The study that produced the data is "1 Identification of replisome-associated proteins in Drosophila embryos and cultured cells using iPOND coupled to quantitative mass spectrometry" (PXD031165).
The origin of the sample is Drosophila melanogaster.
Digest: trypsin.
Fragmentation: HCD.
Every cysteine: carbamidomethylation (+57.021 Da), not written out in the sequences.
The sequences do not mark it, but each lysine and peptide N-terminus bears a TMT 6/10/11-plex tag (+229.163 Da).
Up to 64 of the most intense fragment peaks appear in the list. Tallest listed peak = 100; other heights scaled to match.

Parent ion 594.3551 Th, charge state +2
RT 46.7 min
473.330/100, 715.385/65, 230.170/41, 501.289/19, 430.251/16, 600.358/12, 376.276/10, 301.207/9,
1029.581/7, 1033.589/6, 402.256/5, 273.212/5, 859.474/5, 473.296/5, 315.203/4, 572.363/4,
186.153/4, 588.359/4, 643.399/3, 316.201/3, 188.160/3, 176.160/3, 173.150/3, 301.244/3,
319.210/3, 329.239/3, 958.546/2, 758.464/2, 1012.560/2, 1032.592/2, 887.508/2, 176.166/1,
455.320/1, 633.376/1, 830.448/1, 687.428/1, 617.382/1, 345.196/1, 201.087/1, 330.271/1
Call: AEAVDPK
P(correct): 99%
Molecular formula: C47[13C]8H92N10[15N]2O16 | Error: -0.6 ppm | Matched intensity: 83% | Protein match: Oxygen-dependent coproporphyrinogen-III oxidase (Coprox, Q9V3D2) | Location: 50-56 | Specificity: one end was not made by the enzyme | Residues the ladder does not order: none
Labelled peaks: {"201.087": "int(EA)", "230.170": "intact tag", "273.212": "a1", "301.207": "b1", "376.276": "y1", "402.256": "a2", "430.251": "b2", "455.320": "y2-H2O", "473.296": "a3", "473.330": "y2", "501.289": "b3", "572.363": "a4", "588.359": "y3", "600.358": "b4", "687.428": "y4", "715.385": "b5", "758.464": "y5", "887.508": "y6"}